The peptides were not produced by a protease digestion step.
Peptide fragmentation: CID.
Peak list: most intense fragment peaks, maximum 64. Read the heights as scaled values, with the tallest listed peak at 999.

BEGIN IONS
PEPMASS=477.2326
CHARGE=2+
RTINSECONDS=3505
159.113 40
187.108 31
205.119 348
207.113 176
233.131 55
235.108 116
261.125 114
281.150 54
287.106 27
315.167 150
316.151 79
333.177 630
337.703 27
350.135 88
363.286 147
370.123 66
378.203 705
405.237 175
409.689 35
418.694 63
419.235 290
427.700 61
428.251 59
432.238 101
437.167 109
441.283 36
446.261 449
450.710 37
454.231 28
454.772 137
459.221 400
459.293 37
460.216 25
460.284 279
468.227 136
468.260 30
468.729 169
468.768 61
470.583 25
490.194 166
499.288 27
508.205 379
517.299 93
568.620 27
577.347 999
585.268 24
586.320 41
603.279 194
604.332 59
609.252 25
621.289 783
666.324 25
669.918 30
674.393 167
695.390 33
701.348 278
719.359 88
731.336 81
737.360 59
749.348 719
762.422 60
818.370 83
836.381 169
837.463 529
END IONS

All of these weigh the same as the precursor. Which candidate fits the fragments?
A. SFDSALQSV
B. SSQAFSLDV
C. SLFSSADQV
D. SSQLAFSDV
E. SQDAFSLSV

The answer is A.

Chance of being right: 99%
Explained peaks: y(2)-H2O at 187.108; y(2) at 205.119; a(2) at 207.113; b(2) at 235.108; y(3)-H2O at 315.167; y(3)-NH3 at 316.151; y(3) at 333.177; b(3) at 350.135; y(4)-H2O at 428.251; b(4) at 437.167; y(4) at 446.261; precursor-H2O^2 at 468.227; b(5)-H2O at 490.194; y(5)-H2O at 499.288; b(5) at 508.205; y(5) at 517.299; y(6)-H2O at 586.320; b(6)-H2O at 603.279; y(6) at 604.332; b(6) at 621.289; y(7)-H2O at 701.348; y(7) at 719.359; b(7)-H2O at 731.336; b(7) at 749.348; b(8)-H2O at 818.370; b(8) at 836.381